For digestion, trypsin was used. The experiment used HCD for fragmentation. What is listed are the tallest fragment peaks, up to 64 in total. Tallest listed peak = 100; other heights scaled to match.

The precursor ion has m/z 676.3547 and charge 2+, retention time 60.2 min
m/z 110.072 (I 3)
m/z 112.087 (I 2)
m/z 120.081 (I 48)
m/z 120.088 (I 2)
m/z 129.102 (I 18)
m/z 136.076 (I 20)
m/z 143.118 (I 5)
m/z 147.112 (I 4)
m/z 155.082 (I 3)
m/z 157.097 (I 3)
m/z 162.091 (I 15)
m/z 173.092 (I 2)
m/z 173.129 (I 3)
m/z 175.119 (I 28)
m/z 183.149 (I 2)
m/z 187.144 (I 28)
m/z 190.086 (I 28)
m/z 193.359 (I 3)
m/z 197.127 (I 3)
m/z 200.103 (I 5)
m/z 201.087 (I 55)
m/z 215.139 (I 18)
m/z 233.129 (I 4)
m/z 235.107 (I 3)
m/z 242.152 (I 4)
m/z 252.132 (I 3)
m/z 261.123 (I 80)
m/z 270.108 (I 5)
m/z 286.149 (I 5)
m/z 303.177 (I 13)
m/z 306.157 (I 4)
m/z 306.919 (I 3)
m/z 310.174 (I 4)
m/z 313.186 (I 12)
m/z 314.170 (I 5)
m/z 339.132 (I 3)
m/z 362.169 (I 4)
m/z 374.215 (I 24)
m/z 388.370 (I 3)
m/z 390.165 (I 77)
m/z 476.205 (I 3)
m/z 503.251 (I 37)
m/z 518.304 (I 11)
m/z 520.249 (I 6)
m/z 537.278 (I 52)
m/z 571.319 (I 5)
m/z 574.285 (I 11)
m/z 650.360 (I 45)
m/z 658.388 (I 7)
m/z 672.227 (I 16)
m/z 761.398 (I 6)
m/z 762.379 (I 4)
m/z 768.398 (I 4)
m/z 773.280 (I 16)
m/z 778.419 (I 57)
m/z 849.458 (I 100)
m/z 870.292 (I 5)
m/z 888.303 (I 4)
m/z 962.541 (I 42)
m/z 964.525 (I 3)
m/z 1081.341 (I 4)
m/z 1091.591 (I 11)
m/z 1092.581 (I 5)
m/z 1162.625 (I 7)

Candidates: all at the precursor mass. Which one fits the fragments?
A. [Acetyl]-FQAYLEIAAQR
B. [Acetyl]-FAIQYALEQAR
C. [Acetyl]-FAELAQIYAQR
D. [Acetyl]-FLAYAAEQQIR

Answer: C
Matched b and y fragment ions: 5 for A, 8 for B, 15 for C and 5 for D.

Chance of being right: 99%
Peak identities: 175.119 is y1, 303.177 is y2, 374.215 is y3, 537.278 is y4, 650.360 is y5, 778.419 is y6, 849.458 is y7, 962.541 is y8, 1091.591 is y9, 1162.625 is y10, 190.086 is b1, 261.123 is b2, 390.165 is b3, 503.251 is b4, 574.285 is b5, 286.149 is y2-NH3, 520.249 is y4-NH3, 761.398 is y6-NH3, 162.091 is a1, 233.129 is a2, 362.169 is a3, 173.092 is internal-AE-CO, 200.103 is internal-AQ, 201.087 is internal-AE, 235.107 is internal-YA, 242.152 is internal-QI, 313.186 is internal-LAQ, 314.170 is internal-AEL, 112.087 is Imm-R-NH3, 120.081 is Imm-F, 136.076 is Imm-Y